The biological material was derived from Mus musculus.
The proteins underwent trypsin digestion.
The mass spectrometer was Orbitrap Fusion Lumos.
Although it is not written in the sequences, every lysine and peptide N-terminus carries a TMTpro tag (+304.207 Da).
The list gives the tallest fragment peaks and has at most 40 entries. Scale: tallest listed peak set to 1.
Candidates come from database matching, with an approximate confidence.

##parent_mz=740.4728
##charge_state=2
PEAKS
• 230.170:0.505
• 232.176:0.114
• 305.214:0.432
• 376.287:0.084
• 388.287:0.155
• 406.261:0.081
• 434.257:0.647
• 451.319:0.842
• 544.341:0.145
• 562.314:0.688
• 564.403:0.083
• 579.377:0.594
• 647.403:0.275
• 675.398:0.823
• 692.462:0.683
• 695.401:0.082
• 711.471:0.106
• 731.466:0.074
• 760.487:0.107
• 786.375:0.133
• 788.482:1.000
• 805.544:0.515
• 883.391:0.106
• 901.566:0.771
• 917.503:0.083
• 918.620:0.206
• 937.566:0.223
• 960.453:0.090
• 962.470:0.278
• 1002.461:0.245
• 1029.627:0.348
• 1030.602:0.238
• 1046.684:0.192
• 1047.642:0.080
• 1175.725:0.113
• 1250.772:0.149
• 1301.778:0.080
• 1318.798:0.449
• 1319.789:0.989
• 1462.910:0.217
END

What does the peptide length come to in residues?
7 residues long.

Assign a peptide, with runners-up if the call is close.
EQILLQK
Confidence: almost certain, 99%
Runners-up: -

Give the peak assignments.
| m/z | ion |
|---|---|
| 788.482 | b4 |
| 451.319 | y1 |
| 675.398 | b3 |
| 901.566 | b5 |
| 562.314 | b2 |
| 692.462 | y3 |
| 434.257 | b1 |
| 579.377 | y2 |
| 805.544 | y4 |
| 305.214 | tag ion |
| 1029.627 | b6 |
| 647.403 | a3 |
| 918.620 | y5 |
| 1046.684 | y6 |
| 760.487 | a4 |
| 406.261 | a1 |
| 731.466 | parent-H2O++ |

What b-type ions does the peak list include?
b1, b2, b3, b4, b5 and b6.

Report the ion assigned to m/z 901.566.
That's b5 at m/z 901.566, in other words the first 5 residues (EQILL), charge 1+.

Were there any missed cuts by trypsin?
None present.

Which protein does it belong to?
Alpha-actinin-2 (Actn2, Q9JI91), residues 421 to 427.